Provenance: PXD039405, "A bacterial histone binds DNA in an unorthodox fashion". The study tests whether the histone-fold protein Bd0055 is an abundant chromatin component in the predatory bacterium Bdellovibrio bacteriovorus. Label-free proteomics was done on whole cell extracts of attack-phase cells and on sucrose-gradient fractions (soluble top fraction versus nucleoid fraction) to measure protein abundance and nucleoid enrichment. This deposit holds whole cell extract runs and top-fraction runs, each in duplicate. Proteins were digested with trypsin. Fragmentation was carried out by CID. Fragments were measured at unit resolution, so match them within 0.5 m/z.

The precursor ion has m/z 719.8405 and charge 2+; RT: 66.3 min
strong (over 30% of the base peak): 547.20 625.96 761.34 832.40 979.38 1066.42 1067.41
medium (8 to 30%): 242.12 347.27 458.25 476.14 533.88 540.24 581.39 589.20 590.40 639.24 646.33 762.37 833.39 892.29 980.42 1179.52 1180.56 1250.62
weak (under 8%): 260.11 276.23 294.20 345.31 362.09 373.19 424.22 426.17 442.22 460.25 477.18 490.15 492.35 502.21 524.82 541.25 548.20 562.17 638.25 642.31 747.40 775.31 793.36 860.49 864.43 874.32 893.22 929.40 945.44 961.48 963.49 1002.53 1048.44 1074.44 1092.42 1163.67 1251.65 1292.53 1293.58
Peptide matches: {"TSALSM(ox)ADVAEAEK": "firm"}
Calculated monoisotopic mass: 1437.6657 Da | Intensity explained: 88% | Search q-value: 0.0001 | Precursor neutral mass: 1437.666 Da | Order not shown by the fragments: T1-S2
Marked peaks: [(242.12, "b3-H2O+"), (260.11, "b3+"), (276.23, "y2+"), (345.31, "a4+"), (347.27, "y3+"), (373.19, "b4+"), (442.22, "b5-H2O+"), (458.25, "y4-H2O+"), (460.25, "b5+"), (476.14, "y4+"), (477.18, "y4+ isotope"), (490.15, "y9++"), (533.88, "y10++"), (547.20, "y5+"), (548.20, "y5+ isotope"), (581.39, "y11-H2O++"), (589.20, "b6-H2O+"), (590.40, "y11++"), (625.96, "y12++"), (646.33, "y6+"), (761.34, "y7+"), (762.37, "y7+ isotope"), (775.31, "b8-H2O+"), (793.36, "b8+"), (832.40, "y8+"), (833.39, "y8+ isotope"), (864.43, "a9+"), (874.32, "b9-H2O+"), (892.29, "b9+"), (893.22, "b9+ isotope"), (945.44, "b10-H2O+"), (961.48, "y9-H2O+"), (963.49, "b10+"), (979.38, "y9+"), (980.42, "y9+ isotope"), (1048.44, "y10-H2O+"), (1066.42, "y10+"), (1067.41, "y10+ isotope"), (1074.44, "b11-H2O+"), (1092.42, "b11+"), (1179.52, "y11+"), (1180.56, "y11+ isotope"), (1250.62, "y12+"), (1251.65, "y12+ isotope"), (1292.53, "b13+"), (1293.58, "b13+ isotope")]